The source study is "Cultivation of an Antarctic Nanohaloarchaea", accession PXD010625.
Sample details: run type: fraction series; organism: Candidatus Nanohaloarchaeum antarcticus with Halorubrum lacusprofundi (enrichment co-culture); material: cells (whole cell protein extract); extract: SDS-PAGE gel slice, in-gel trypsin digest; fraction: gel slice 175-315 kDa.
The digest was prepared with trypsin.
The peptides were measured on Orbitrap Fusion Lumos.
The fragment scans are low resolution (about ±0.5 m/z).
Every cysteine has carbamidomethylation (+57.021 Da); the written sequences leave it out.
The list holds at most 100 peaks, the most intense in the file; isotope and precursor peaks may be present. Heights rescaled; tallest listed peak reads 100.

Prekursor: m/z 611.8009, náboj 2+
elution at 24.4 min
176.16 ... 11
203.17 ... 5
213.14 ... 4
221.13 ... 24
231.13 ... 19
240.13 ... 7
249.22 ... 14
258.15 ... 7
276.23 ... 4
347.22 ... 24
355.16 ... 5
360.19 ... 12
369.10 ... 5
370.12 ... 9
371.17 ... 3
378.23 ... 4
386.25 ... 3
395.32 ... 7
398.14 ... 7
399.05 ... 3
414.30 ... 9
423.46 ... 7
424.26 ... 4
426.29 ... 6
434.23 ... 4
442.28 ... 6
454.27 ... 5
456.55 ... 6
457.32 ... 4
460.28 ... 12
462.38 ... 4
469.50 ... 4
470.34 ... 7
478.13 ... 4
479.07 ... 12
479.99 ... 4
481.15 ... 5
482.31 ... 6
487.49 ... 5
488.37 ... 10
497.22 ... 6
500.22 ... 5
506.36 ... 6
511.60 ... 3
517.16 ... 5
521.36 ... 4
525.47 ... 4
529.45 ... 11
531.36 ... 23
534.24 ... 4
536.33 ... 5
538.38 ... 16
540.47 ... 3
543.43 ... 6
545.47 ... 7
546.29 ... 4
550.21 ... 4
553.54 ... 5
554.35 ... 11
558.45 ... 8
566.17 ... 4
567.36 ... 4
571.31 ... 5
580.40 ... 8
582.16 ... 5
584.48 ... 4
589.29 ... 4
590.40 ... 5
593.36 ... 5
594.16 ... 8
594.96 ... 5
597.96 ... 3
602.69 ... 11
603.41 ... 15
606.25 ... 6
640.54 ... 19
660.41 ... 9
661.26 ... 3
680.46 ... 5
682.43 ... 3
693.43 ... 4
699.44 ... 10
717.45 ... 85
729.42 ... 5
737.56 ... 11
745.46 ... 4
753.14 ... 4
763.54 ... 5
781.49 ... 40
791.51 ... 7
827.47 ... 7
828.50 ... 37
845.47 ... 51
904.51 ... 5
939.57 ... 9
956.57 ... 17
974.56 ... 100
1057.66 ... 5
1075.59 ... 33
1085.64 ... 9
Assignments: y2+ +EK at 276.23, y3+ +A at 347.22, y4+ +I at 460.28, y5+ +A at 531.36, y6+ +E at 660.41, y7+ +G at 717.45, y8+ +Q at 845.47, y9+ +E at 974.56, y10+ +T at 1075.59, y10++ at 538.38, b2+ +FT at 249.22, b3+ +E at 378.23, b4+ +Q at 506.36, y2-H2O+ at 258.15, y4-H2O+ at 442.28, y7-H2O+ at 699.44, y8-H2O+ at 827.47, y8-NH3+ at 828.50, y8-H2O++ at 414.30, y9-H2O+ at 956.57, y10-H2O+ at 1057.66, y10-H2O++ at 529.45, b2-H2O+ at 231.13, b3-H2O+ at 360.19, b7-H2O+ at 745.46, a2+ at 221.13, prec-H2O++ at 602.69, y6+ isotope at 661.26
Potential peptides: {"FTEQGEAIAEK": "99%"}
Formula: C53H83N13O20
Calculated mass: 1221.5877 Da
Mass error: -0.4 ppm
Cleavages seen: 9 of 10
Precursor neutral mass: 1221.587 Da
Residues the ladder does not order: E10-K11